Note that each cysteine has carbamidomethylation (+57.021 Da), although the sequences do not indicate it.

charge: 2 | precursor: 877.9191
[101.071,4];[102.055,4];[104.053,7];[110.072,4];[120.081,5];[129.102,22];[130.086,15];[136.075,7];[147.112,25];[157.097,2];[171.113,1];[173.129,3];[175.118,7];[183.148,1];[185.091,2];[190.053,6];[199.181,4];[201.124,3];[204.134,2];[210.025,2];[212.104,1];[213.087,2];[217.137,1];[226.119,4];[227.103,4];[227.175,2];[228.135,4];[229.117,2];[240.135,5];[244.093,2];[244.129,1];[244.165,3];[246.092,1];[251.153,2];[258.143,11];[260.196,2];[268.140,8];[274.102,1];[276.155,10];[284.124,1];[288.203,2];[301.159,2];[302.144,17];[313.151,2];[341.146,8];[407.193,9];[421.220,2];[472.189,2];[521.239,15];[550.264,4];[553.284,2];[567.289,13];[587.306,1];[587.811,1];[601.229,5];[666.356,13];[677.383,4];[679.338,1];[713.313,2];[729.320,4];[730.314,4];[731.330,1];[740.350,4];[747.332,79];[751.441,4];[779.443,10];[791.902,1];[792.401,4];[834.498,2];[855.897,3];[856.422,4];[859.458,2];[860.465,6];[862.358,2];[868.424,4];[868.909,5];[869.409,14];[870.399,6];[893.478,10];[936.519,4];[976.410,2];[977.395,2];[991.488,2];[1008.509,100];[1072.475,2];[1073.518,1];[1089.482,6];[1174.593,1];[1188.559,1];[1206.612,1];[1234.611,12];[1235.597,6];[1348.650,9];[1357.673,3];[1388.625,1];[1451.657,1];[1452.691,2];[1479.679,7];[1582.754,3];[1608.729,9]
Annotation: y1 = 147.112, y2 = 276.155, y3 = 407.193, y4 = 521.239, y6 = 747.332, y7 = 862.358, y8 = 976.410, y9 = 1089.482, y10 = 1188.559, y12 = 1388.625, b2 = 268.140, b5 = 567.289, b6 = 666.356, b7 = 779.443, b8 = 893.478, b9 = 1008.509, b10 2+ = 553.284, b11 = 1234.611, b12 = 1348.650, b13 = 1479.679, b13 2+ = 740.350, b14 = 1608.729, y1-H2O = 129.102, y1-NH3 = 130.086, y2-H2O = 258.143, y6-H2O = 729.320, y6-NH3 = 730.314, y9-NH3 = 1072.475, b4-NH3 = 421.220, b5-NH3 = 550.264, b9-NH3 = 991.488, b13-H2O 2+ = 731.330, a7 = 751.441, a11 = 1206.612, precursor-H2O 2+ = 868.909, precursor-NH3 2+ = 869.409, internal VA = 171.113, internal DP-CO = 185.091, internal EV-CO = 201.124, internal DP = 213.087, internal PE = 227.103, internal LN = 228.135, internal EV = 229.117, internal EN = 244.093, internal NM = 246.092, internal PEN = 341.146, internal PENM = 472.189, internal PENME = 601.229, imm Q = 101.071, imm E = 102.055, imm M = 104.053
Ranked matches:
  (pyro)-QRVAEVLNDPENMEK - 99%
Chemical formula: C73H119N21O27S | Precursor mass error: -3.9 ppm | Share of listed intensity explained: 76% | From protein: Kinesin light chain 1 (KLC1, Q07866) | Residues: 504-518 | Protein's organism: Homo sapiens | Precursor neutral mass: 1753.824 Da | Order not fixed by the main ion series: Q1-R2, A4-E5

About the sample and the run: In terms of species, the sample is from Homo sapiens. The sample: material: cell line; strain: TYKNUCP. Protease for the digest: trypsin. Precursor fragmentation: HCD.